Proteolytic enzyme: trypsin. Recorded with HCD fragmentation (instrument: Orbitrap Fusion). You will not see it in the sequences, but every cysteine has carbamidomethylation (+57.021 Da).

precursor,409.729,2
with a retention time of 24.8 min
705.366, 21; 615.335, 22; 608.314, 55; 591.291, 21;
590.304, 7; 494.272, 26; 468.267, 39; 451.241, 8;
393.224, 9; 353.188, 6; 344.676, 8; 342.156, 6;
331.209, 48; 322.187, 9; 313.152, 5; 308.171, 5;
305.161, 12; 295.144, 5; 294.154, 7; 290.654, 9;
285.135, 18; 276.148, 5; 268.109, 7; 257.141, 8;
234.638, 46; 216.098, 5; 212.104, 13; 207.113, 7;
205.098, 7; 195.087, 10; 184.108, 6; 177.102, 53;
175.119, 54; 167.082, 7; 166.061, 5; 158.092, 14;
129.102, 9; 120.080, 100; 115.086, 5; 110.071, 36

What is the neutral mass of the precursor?
(m/z − 1.00728) × 2 = 817.443 Da.

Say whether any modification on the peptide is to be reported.
Nope.

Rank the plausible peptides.
1) IPNTAFR 99%

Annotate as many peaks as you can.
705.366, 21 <y6>; 615.335, 22 <?>; 608.314, 55 <y5>; 591.291, 21 <y5-NH3>;
590.304, 7 <y5-H2O>; 494.272, 26 <y4>; 468.267, 39 <?>; 451.241, 8 <?>;
393.224, 9 <y3>; 353.188, 6 <y6++>; 344.676, 8 <y6-NH3++>; 342.156, 6 <?>;
331.209, 48 <?>; 322.187, 9 <y2>; 313.152, 5 <internal-PNT>; 308.171, 5 <?>;
305.161, 12 <y2-NH3>; 295.144, 5 <?>; 294.154, 7 <?>; 290.654, 9 <?>;
285.135, 18 <?>; 276.148, 5 <?>; 268.109, 7 <?>; 257.141, 8 <?>;
234.638, 46 <?>; 216.098, 5 <internal-NT>; 212.104, 13 <internal-PN>; 207.113, 7 <?>;
205.098, 7 <?>; 195.087, 10 <?>; 184.108, 6 <internal-PN-CO>; 177.102, 53 <?>;
175.119, 54 <y1>; 167.082, 7 <?>; 166.061, 5 <?>; 158.092, 14 <y1-NH3>;
129.102, 9 <?>; 120.080, 100 <imm F>; 115.086, 5 <?>; 110.071, 36 <?>

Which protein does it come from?
N-acetylaspartate synthetase (Nat8l, Q3UGX3), residues 100 to 106.

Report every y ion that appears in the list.
y1, y2, y3, y4, y5 and y6.

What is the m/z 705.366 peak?
The annotation at m/z 705.366 is y6, which stands for the last 6 residues (PNTAFR), charge 1+.